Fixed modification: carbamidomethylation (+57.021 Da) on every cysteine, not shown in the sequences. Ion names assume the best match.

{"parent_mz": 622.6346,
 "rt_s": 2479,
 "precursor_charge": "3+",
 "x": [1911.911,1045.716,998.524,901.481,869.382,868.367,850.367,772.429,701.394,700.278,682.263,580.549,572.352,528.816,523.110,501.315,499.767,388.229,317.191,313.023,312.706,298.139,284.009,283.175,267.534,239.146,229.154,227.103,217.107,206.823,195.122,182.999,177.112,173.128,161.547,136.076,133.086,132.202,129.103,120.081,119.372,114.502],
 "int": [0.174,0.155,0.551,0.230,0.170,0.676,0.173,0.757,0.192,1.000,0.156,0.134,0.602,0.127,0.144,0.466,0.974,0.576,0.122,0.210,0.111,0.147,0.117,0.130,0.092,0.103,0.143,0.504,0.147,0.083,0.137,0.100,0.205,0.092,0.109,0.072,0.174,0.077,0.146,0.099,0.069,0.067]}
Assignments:
227.103  int. EP
298.139  int. EPA
317.191  y3
388.229  y4
499.767  y10 2+
501.315  y5
572.352  y6
682.263  b7-H2O
700.278  b7
701.394  y7
772.429  y8
868.367  b9
901.481  y9
998.524  y10
Top hit: TPADGEEPAPEAEALAAAR
Confidence in the match: very high
PTMs: none | Formula: C78H124N22O31 | Share of listed intensity explained: 66% | Bonds covered: 9 of 18 | Precursor neutral mass: 1864.882 Da | Order taken from the database: T1-E7, P8-A9, A17-R19

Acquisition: Sample: Homo sapiens. Fragmentation method: HCD.